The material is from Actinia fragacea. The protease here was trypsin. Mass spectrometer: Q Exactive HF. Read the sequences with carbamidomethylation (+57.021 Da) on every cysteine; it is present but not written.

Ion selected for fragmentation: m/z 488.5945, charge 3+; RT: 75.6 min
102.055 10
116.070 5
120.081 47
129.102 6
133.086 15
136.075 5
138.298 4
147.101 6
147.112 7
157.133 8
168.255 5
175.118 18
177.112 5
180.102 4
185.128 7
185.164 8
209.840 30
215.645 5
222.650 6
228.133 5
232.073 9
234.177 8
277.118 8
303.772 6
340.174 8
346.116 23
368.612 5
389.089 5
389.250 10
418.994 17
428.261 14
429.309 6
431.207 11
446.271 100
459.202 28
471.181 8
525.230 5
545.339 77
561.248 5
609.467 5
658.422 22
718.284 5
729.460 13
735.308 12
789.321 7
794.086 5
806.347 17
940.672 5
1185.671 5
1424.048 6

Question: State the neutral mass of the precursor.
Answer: It comes to 1462.762 Da, via (m/z − 1.00728) × 3.

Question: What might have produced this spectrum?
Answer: CANIFEALVGTLR
Est. probability: 99%

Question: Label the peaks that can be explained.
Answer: [(102.055, "immonium E"), (120.081, "immonium F"), (157.133, "internal-AL-CO"), (175.118, "y1"), (185.128, "internal-AL"), (228.133, "internal-NI"), (232.073, "b2"), (277.118, "internal-FE"), (346.116, "b3"), (389.250, "y3"), (428.261, "y4-H2O"), (431.207, "a4"), (446.271, "y4"), (459.202, "b4"), (545.339, "y5"), (658.422, "y6"), (718.284, "b6-NH3"), (729.460, "y7"), (735.308, "b6"), (789.321, "b7-NH3"), (806.347, "b7")]

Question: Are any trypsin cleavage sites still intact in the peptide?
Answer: Missed cleavages: none.

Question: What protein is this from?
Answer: Costars family protein v1g158749-like (LOC116299369, A0A6P8I5P4, Actinia tenebrosa), residues 39 to 51.

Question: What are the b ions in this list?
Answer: b2, b3, b4, b6 and b7.

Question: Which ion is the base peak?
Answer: The ion observed at m/z 446.271 is y4. It represents the last 4 residues (GTLR), charge 1+.